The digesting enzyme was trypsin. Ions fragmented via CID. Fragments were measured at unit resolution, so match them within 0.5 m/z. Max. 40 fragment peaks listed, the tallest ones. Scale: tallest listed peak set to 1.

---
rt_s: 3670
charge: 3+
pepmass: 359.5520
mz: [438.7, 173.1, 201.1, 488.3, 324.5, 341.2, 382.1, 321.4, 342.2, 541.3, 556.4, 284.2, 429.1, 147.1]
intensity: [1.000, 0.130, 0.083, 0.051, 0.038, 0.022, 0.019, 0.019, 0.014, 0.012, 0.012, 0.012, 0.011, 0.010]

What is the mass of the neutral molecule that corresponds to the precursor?
1075.634 Da, calculated as (m/z − 1.00728) × 3.

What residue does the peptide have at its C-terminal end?
Arginine, symbol R.

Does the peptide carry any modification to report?
Yes, namely a heavy SILAC label on K8 and a heavy SILAC label on R9.

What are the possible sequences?
TVIDLVDK[Label:13C(6)15N(2)]R[Label:13C(6)15N(4)]
Confidence: 99%

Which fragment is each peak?
y7++ at 438.7 | a2 at 173.1 | b2 at 201.1 | y8++ at 488.3 | y5++ at 324.5

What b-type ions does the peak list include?
b2.

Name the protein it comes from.
4-hydroxy-tetrahydrodipicolinate synthase (dapA, A6QGU6), residues 64 to 72.

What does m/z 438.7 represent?
The signal at m/z 438.7 is annotated y7++: the last 7 residues (IDLVDKR), charge 2+.

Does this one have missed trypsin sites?
There are none.